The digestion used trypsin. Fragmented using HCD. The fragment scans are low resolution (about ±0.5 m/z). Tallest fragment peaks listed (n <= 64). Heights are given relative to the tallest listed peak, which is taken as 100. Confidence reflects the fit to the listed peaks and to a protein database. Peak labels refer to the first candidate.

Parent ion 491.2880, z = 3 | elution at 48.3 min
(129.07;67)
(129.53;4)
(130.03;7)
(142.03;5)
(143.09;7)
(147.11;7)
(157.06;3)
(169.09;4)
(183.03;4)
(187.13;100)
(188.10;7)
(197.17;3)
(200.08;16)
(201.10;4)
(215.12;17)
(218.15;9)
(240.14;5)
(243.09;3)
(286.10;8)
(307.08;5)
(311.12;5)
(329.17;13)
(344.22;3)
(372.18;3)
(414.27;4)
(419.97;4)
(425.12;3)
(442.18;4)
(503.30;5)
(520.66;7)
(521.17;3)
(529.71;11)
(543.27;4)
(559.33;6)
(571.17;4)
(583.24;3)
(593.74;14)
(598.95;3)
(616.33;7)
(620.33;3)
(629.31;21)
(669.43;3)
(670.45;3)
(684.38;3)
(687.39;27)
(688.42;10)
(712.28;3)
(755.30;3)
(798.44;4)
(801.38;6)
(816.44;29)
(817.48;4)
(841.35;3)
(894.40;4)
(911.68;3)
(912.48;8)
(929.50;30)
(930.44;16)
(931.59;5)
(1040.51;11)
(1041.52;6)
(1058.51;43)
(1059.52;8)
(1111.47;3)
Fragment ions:
y1-H2O 129.07
y1 147.11
a2 187.13
b2-H2O 197.17
y2-H2O 200.08
b2 215.12
y2 218.15
b3 286.10
y3-H2O or b6++ 329.17
y6++ 344.22
b4 414.27
y4 503.30
y9++ 529.71
b5 543.27
y10++ 593.74
y5 616.33
y11++ 629.31
y6 687.39
y6 iso1 688.42
y7-H2O 798.44
y7 816.44
y7 iso1 817.48
y8-NH3 912.48
y8 929.50
y8 iso1 930.44
y9-H2O 1040.51
y9 1058.51
y9 iso1 1059.52
ID: TLAKELEALREAK - 99%
Formula: C64H114N18O21
Matched intensity: 76%
Neutral mass: 1470.842 Da